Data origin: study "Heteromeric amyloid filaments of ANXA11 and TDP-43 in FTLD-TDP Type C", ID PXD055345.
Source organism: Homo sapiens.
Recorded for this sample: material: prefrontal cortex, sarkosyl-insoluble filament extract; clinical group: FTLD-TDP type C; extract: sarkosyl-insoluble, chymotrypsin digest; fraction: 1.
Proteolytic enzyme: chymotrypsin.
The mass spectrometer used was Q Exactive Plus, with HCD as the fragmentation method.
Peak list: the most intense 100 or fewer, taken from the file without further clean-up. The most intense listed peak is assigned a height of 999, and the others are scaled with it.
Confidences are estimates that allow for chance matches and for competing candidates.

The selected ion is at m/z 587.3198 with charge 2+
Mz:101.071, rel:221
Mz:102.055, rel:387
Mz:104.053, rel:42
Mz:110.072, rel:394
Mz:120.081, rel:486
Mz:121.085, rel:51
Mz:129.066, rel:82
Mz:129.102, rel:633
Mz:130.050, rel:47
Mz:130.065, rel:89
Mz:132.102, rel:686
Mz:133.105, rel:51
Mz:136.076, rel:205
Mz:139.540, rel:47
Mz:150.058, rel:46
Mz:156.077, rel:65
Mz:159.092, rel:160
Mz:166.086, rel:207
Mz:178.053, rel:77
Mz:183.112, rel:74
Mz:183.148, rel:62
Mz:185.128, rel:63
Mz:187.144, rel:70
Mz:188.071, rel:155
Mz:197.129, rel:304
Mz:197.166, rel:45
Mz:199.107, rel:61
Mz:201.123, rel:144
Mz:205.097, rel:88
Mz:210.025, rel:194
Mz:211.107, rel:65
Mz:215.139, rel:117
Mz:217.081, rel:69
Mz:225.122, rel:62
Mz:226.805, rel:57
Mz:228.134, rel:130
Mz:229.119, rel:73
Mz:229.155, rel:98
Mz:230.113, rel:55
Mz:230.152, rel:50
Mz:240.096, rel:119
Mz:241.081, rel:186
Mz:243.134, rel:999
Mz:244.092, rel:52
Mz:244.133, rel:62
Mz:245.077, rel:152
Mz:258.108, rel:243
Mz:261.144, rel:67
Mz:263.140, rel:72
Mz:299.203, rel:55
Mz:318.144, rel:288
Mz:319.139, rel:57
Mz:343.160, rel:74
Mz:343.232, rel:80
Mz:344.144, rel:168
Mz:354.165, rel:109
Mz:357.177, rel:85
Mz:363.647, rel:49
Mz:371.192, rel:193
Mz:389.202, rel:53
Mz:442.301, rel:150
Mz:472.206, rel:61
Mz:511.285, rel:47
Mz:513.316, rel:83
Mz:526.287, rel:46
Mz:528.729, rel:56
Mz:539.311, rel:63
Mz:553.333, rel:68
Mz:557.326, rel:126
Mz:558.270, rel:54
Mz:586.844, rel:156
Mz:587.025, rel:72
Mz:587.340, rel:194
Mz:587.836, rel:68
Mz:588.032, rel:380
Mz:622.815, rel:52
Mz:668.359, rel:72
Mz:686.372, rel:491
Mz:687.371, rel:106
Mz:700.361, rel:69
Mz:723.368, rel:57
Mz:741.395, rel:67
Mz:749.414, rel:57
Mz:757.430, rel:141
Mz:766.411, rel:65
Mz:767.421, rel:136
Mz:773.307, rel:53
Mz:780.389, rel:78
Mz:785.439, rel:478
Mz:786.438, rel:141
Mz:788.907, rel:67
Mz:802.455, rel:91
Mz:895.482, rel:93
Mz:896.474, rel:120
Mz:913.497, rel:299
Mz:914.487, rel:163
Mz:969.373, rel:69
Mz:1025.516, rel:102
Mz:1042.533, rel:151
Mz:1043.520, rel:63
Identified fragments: [(101.071, "imm. Q"), (102.055, "imm. E"), (132.102, "y1"), (133.105, "y1 13C"), (230.152, "b2"), (243.134, "y2-H2O"), (261.144, "y2"), (343.232, "b3"), (344.144, "int VDE"), (357.177, "int EVQ"), (371.192, "y3-H2O"), (389.202, "y3"), (442.301, "b4"), (472.206, "int DEVQ"), (539.311, "b5-H2O"), (557.326, "b5"), (668.359, "b6-H2O"), (686.372, "b6"), (687.371, "b6 13C"), (767.421, "b7-H2O"), (785.439, "b7"), (786.438, "b7 13C"), (895.482, "b8-H2O"), (896.474, "b8-NH3"), (913.497, "b8"), (1025.516, "b9-NH3"), (1042.533, "b9")]
Best candidate: KTLVDEVQEL, 99%
PTMs: none
Chemical formula: C51H88N12O19
Precursor error: -3.3 ppm
Matched intensity: 40%
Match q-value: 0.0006
Source protein: Phospholipid-transporting ATPase IA (ATP8A1, Q9Y2Q0)
Location: 1078-1087
Protein's organism: Homo sapiens
Residues the ladder does not order: K1-T2